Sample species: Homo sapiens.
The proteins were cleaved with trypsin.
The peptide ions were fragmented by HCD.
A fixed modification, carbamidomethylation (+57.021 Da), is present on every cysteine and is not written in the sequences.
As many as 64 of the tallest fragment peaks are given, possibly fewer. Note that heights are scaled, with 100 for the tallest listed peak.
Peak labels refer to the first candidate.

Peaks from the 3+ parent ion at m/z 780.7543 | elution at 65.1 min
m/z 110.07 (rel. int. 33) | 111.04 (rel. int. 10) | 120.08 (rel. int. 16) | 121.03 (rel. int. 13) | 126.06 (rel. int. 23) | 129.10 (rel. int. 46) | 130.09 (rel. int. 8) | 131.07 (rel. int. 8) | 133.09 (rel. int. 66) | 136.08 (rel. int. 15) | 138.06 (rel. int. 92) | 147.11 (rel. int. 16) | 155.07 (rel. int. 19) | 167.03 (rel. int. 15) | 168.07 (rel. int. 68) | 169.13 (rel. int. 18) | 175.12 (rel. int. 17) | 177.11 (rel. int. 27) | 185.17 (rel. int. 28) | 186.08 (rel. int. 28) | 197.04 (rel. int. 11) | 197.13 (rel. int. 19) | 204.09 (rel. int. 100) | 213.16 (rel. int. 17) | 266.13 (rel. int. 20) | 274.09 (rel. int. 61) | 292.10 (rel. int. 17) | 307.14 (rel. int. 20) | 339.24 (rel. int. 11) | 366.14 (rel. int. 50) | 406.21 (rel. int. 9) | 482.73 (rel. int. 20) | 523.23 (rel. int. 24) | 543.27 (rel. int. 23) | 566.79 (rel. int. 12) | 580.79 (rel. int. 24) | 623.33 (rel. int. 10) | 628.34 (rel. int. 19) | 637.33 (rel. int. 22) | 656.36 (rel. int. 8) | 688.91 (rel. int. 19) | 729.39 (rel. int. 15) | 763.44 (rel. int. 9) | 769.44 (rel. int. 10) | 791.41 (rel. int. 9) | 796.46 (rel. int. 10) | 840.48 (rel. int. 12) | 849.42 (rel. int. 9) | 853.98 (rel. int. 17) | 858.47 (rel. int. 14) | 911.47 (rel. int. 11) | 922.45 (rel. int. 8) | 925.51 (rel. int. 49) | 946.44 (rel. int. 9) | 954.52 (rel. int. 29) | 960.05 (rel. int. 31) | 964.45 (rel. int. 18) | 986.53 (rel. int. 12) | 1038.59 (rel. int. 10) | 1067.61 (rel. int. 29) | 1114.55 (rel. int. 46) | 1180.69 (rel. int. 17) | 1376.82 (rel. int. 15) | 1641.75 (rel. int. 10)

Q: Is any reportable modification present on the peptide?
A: The answer is no.

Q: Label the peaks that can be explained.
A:
y(1)-H2O	129.10
immonium H	110.07
y(9)	1067.61
y(8)	954.52
b(4)	523.23
b(10)++	580.79
y(4)	543.27
b(11)++	637.33
b(2)	266.13
b(8)++	482.73
y(2)	307.14
y(12)++	688.91
b(8)	964.45
y(10)	1180.69
y(1)	147.11
y(12)	1376.82
y(7)	840.48
y(6)	769.44
y(3)	406.21
b(8)-H2O	946.44
b(7)	849.42
y(5)	656.36
y(1)-NH3	130.09

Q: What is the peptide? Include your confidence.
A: HQQEPTKDPVILNALLHVCK
Certainty: confident

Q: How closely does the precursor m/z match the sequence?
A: Calculated m/z 780.7546 implies an error of -0.4 ppm.